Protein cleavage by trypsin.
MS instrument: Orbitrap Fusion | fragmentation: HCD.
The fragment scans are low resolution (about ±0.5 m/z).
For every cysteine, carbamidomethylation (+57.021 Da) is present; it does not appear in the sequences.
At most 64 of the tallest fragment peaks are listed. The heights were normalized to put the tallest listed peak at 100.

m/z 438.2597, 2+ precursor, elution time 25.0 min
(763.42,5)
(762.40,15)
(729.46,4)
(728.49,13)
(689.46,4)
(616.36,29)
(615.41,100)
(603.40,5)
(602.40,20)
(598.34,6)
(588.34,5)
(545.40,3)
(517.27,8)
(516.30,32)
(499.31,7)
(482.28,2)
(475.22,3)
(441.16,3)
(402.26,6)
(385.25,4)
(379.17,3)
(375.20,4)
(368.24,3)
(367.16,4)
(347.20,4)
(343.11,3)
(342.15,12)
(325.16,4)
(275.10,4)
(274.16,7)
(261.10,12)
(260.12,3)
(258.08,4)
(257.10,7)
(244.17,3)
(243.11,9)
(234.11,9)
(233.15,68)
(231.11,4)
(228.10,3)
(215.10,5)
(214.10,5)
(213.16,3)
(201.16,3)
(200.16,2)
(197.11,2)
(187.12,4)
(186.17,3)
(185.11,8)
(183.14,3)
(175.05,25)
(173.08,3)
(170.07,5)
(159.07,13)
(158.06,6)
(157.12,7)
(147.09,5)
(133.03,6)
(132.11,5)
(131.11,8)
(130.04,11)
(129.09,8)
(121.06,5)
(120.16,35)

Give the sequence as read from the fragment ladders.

The precursor ion at m/z 438.2597 carries charge 2+, so its neutral mass is 874.505 Da.

Reading from the C-terminal end, the y series starts at water plus a proton (19.018):
y1 175.05: +156.03 = R
y2 274.16: +99.11 = V
y3 402.26: +128.10 = K/Q
y4 516.30: +114.04 = N
y5 615.41: +99.11 = V
y6 728.49: +113.08 = L/I
Gap between the last y ion and the whole peptide (MH+): 147.02 = F

b ladder (N-terminus first), start = proton (1.007):
b2 261.10: +260.09 = maybe E + M, or F + L/I, or L/I + M(+15.99), or P + Y; order not shown
b 602.40: +341.30 = a stretch of undetermined residues
Gap from the last b ion to MH+ - H2O: 255.10 = maybe R + V; order not shown

The matched sequence, FIVNQVR, has a theoretical mass of 874.502 Da. The masses do not tell L from I or K from Q, so that choice is not read from the ladders.

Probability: 0.99
Fragment annotation: 175.05 is y1, 274.16 is y2, 402.26 is y3, 516.30 is y4, 615.41 is y5, 728.49 is y6, 261.10 is b2, 602.40 is b5, 157.12 is y1-H2O, 385.25 is y3-NH3, 499.31 is y4-NH3, 598.34 is y5-NH3, 243.11 is b2-H2O, 342.15 is b3-H2O, 233.15 is a2, 517.27 is y4 iso1, 603.40 is b5 iso1, 616.36 is y5 iso1, 729.46 is y6 iso1